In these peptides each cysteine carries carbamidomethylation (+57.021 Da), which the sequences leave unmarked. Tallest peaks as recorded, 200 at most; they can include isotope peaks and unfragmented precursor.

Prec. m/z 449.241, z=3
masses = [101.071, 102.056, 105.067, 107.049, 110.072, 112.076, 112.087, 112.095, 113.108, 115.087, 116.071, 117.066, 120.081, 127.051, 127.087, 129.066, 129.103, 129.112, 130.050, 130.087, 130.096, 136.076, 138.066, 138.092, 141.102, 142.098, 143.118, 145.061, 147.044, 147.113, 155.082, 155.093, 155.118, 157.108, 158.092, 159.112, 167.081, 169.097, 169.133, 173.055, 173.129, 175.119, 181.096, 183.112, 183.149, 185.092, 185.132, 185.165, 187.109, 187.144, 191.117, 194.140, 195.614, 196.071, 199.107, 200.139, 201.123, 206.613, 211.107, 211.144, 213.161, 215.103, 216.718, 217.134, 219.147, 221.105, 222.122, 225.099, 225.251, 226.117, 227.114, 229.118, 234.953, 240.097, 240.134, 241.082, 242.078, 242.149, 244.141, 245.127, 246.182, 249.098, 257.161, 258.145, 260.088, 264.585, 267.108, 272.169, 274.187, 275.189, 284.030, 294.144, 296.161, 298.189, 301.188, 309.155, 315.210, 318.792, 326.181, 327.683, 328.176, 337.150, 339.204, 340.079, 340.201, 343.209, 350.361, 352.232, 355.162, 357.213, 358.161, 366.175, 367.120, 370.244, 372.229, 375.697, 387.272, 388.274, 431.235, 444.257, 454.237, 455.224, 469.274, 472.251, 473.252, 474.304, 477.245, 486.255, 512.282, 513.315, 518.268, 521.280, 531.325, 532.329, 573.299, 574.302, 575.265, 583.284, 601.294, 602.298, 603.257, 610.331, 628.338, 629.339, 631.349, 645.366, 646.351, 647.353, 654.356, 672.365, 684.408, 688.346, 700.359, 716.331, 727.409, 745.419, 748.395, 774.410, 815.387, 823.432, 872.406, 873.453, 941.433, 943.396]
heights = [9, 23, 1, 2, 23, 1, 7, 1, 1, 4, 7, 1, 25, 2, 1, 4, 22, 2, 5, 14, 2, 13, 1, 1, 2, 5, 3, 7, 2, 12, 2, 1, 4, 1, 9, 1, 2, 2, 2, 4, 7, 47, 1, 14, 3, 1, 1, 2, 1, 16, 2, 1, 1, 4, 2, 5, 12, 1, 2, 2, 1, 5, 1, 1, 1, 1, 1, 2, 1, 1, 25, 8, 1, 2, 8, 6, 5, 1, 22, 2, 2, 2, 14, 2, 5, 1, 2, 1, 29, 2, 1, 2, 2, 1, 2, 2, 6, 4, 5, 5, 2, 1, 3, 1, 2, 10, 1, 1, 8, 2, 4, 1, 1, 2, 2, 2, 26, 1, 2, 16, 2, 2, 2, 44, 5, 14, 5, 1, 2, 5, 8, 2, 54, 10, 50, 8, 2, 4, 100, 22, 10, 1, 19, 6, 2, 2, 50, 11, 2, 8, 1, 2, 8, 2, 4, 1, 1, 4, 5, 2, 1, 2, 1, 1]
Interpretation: SRVEEVDGSLVR
Estimated probability: 0.99
Modifications: none | Bond coverage: 10 of 11 | Protein's organism: Homo sapiens | Stretches of unproven order: S1-R2
Assignments: 601.294 (b5); 531.325 (y5); 573.299 (a5); 646.351 (y6); 175.119 (y1); 472.251 (b4); 274.187 (y2); 387.272 (y3); 227.114 (b2-NH3); 102.056 (E immonium); 602.298 (b5 isotope); 244.141 (b2); 628.338 (y6-H2O); 444.257 (a4); 257.161 (y2-NH3); 474.304 (y4); 183.112 (int. SL-H2O); 201.123 (int. SL); 647.353 (y6 isotope); 532.329 (y5 isotope); 343.209 (b3); 158.092 (y1-NH3); 574.302 (a5 isotope); 240.134 (int. GSL-H2O); 700.359 (b6); 229.118 (int. VE); 672.365 (a6); 173.129 (int. SL-CO); 112.087 (R-NH3 immonium); 145.061 (int. GS); 629.339 (y6-H2O isotope); 315.210 (a3); 513.315 (y5-H2O); 473.252 (b4 isotope); 242.078 (int. DGS-H2O); 215.103 (int. VD); 815.387 (b7); 326.181 (b3-NH3); 260.088 (int. DGS); 583.284 (b5-H2O); 358.161 (int. VEE); 173.055 (int. DG); 727.409 (y7-H2O); 185.165 (int. LV-CO); 370.244 (y3-NH3); 454.237 (b4-H2O); 127.051 (int. GS-H2O); 129.112 (R immonium); 455.224 (b4-NH3); 258.145 (int. GSL); 275.189 (y2 isotope); 211.107 (int. VE-H2O); 357.213 (int. GSLV); 745.419 (y7); 194.140 (y3^2); 941.433 (b9-H2O); 117.066 (int. GS-CO); 157.108 (y1-H2O); 872.406 (b8); 187.109 (int. VD-CO); 388.274 (y3 isotope); 213.161 (int. LV)

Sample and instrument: The sample derives from Homo sapiens. Conditions of this sample: strain: HUVEC (primary human umbilical vein endothelial cells); material: endothelial cells; treatment: interleukin 1-beta; extract: nuclear protein fraction; method: label-free DDA, Q Exactive. Peptides were produced with trypsin as the protease. Fragment ions were generated by HCD.